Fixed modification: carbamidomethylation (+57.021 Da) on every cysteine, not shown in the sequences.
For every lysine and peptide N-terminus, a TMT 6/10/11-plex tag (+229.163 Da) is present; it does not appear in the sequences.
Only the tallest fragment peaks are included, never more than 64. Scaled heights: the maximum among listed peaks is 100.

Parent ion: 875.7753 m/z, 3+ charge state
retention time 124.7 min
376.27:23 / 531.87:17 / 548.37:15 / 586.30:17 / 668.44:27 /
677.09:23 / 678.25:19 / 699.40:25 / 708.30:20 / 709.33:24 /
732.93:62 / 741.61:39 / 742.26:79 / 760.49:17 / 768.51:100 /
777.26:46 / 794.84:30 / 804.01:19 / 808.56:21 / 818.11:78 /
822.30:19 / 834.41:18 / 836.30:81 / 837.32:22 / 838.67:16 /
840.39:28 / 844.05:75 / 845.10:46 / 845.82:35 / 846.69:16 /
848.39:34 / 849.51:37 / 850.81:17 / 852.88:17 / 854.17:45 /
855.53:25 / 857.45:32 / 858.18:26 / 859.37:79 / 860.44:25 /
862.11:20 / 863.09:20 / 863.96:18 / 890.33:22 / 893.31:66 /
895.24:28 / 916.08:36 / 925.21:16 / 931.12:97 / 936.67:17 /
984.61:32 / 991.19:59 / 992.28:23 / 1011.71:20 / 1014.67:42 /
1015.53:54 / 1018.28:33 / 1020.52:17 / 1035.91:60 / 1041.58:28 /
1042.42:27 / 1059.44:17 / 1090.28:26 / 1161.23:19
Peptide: VQELHPESGEEAVTLVEDMQR, probability 0.99
Calculated mass: 2624.2955 Da
Intensity explained: 30%
Bond coverage: 10 of 20
Source protein: Zinc finger protein 263 (ZNF263, O14978)
Organism: Homo sapiens
Residues the ladder does not order: V1-E3, P6-E7, S8-E10, V16-R21
Peak assignments:
  768.51 b12++
  836.30 b5
  818.11 b13++
  732.93 b11++
  991.19 y8
  777.26 y6
  895.24 y16++
  668.44 b10++
  1090.28 y9
  699.40 b4
  992.28 y8 isotope
  837.32 b5 isotope
  890.33 y7
  531.87 b7++
  1020.52 y18++
  586.30 b3
  925.21 b15++

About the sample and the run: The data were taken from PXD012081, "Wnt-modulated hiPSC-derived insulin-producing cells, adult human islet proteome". Biological source: Homo sapiens. The sample: run type: fraction series; material: hiPSC-derived pancreatic endocrine cells and adult pancreatic islets (mixed in TMT pool); extract: basic pH reversed-phase peptide fraction. The protease here was trypsin. Fragmentation was carried out by CID, with Orbitrap Fusion as the instrument. Fragment tolerance: 0.5 m/z.